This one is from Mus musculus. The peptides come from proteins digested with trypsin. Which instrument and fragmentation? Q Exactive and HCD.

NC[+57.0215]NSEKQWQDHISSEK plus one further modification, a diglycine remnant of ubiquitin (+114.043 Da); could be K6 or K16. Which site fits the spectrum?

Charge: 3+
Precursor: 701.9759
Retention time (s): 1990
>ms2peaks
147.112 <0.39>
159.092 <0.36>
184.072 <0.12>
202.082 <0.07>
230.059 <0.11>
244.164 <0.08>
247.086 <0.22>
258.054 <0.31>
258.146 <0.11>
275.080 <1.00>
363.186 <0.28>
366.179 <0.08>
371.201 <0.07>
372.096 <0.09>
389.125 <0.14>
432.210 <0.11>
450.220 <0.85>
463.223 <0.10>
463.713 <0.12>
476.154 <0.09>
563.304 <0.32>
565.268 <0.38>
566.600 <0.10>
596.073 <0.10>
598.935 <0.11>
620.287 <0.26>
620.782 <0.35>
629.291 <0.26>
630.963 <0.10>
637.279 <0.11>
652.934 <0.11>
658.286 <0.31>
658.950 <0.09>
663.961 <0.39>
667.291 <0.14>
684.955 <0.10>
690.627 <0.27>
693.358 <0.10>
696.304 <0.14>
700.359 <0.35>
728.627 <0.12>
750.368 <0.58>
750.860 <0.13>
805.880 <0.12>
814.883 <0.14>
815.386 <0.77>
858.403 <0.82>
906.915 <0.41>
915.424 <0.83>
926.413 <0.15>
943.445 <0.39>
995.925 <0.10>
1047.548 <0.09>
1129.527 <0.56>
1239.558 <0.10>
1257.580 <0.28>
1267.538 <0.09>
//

The ion evidence from y4 at 450.220, y7 at 815.386 and y9 at 1129.527 matches a modified K6 and not a modification on K16. Localized to K6: NC[+57.0215]NSEK[+114.0429]QWQDHISSEK.

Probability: 99%
Matched peaks: 147.112 y1 | 363.186 y3 | 450.220 y4 | 563.304 y5 | 700.359 y6 | 815.386 y7 | 943.445 y8 | 1129.527 y9 | 565.268 y9++ | 1257.580 y10 | 629.291 y10++ | 750.368 y11++ | 814.883 y12++ | 858.403 y13++ | 915.424 y14++ | 663.961 y15+++ | 275.080 b2 | 389.125 b3 | 476.154 b4 | 258.146 y2-H2O | 432.210 y4-H2O | 926.413 y8-NH3 | 463.223 y8-H2O++ | 463.713 y8-NH3++ | 1239.558 y10-H2O | 620.287 y10-H2O++ | 620.782 y10-NH3++ | 805.880 y12-H2O++ | 906.915 y14-NH3++ | 258.054 b2-NH3 | 372.096 b3-NH3 | 247.086 a2 | 696.304 precursor-NH3+++ | 184.072 int. NS-H2O | 202.082 int. NS | 366.179 int. DHI | 371.201 int. K[+114.0429]Q | 159.092 imm(W)